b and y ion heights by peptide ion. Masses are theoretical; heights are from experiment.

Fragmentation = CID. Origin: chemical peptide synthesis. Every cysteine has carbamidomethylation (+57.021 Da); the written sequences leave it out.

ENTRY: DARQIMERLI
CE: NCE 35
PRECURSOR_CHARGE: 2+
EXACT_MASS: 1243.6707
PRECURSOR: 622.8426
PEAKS
343.17, 20 "b3"
401.29, 60 "y3"
471.23, 10 "b4"
500.75, 140 "b8^2"
530.33, 60 "y4"
557.30, 60 "b9^2"
565.33, 1000 "y9^2"
584.32, 40 "b5"
661.37, 60 "y5"
715.36, 40 "b6"
774.45, 50 "y6"
844.40, 60 "b7"
902.51, 70 "y7"

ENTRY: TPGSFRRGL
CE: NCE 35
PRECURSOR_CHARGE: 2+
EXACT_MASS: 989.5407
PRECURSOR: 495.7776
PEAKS
396.73, 333 "y7^2"
401.72, 667 "b7^2"
430.23, 1000 "b8^2"
445.25, 1000 "y8^2"

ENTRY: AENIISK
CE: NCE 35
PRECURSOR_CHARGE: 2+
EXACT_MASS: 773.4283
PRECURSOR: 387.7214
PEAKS
147.11, 30 "y1"
201.09, 350 "b2"
234.14, 180 "y2"
315.13, 50 "b3"
347.23, 150 "y3"
352.20, 20 "y6^2"
428.21, 120 "b4"
460.31, 90 "y4"
541.30, 80 "b5"
574.36, 1000 "y5"
628.33, 30 "b6"
703.40, 60 "y6"

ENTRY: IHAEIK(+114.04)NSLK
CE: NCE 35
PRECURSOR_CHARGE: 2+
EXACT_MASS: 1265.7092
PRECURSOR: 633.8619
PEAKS
251.15, 400 "b2"
260.20, 30 "y2"
322.19, 140 "b3"
347.23, 130 "y3"
352.21, 10 "y5^2"
403.73, 20 "b6^2"
408.75, 20 "y6^2"
451.23, 100 "b4"
461.27, 100 "y4"
504.27, 30 "b8^2"
508.79, 30 "y8^2"
560.81, 80 "b9^2"
564.31, 160 "b5"
577.32, 860 "y9^2"
703.41, 220 "y5"
806.45, 110 "b6"
816.49, 140 "y6"
920.49, 40 "b7"
945.54, 240 "y7"
1007.53, 40 "b8"
1016.57, 1000 "y8"
1120.61, 100 "b9"

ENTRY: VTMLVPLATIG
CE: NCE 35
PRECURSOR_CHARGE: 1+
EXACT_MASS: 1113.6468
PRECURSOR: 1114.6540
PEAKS
544.32, 22 "b5"
571.34, 413 "y6"
641.37, 65 "b6"
670.41, 22 "y7"
754.45, 43 "b7"
783.50, 22 "y8"
825.49, 326 "b8"
926.54, 348 "b9"
1039.62, 1000 "b10"

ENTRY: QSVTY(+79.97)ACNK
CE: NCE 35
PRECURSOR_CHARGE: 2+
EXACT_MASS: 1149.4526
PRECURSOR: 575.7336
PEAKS
216.10, 90 "b2"
261.16, 60 "y2"
315.17, 70 "b3"
416.21, 60 "b4"
418.65, 1000 "y6^2"
421.19, 220 "y3"
468.19, 350 "y7^2"
492.22, 830 "y4"
511.70, 80 "y8^2"
659.24, 40 "b5"
730.28, 30 "b6"
735.25, 620 "y5"
836.30, 710 "y6"
890.31, 20 "b7"
935.37, 150 "y7"
1004.35, 100 "b8"
1022.40, 30 "y8"

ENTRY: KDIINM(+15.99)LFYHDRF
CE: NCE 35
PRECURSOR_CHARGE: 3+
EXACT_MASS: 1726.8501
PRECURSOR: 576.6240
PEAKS
166.09, 10 "y1"
244.13, 20 "b2"
287.64, 50 "y4^2"
322.19, 120 "y2"
357.21, 50 "b3"
366.19, 60 "b6^2"
369.17, 80 "y5^2"
437.21, 110 "y3"
442.71, 70 "y6^2"
470.30, 20 "b4"
496.27, 20 "b8^2"
499.25, 40 "y7^2"
584.34, 20 "b5"
629.79, 140 "y9^2"
646.33, 30 "b10^2"
686.33, 240 "y10^2"
703.84, 50 "b11^2"
731.38, 90 "b6"
737.34, 310 "y5"
742.87, 330 "y11^2"
781.89, 80 "b12^2"
800.38, 1000 "y12^2"
844.46, 80 "b7"
884.40, 140 "y6"
991.53, 40 "b8"
997.49, 20 "y7"
1258.57, 10 "y9"

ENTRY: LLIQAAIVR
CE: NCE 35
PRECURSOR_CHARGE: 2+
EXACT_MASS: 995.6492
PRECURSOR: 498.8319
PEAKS
175.12, 60 "y1"
227.18, 570 "b2"
274.19, 170 "y2"
329.21, 20 "y6^2"
340.26, 200 "b3"
385.75, 980 "y7^2"
387.27, 230 "y3"
442.29, 60 "y8^2"
458.31, 380 "y4"
468.32, 150 "b4"
529.35, 650 "y5"
539.36, 160 "b5"
610.39, 140 "b6"
657.40, 910 "y6"
723.48, 100 "b7"
770.49, 1000 "y7"
822.54, 80 "b8"
883.57, 30 "y8"

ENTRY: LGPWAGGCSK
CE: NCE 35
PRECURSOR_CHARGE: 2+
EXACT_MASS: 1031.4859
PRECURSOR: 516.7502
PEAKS
431.70, 1000 "y8^2"
451.20, 20 "y4"
454.24, 30 "b4"
460.21, 80 "y9^2"
508.22, 250 "y5"
525.28, 50 "b5"
579.26, 110 "y6"
582.30, 10 "b6"
765.33, 30 "y7"
862.39, 30 "y8"
919.41, 20 "y9"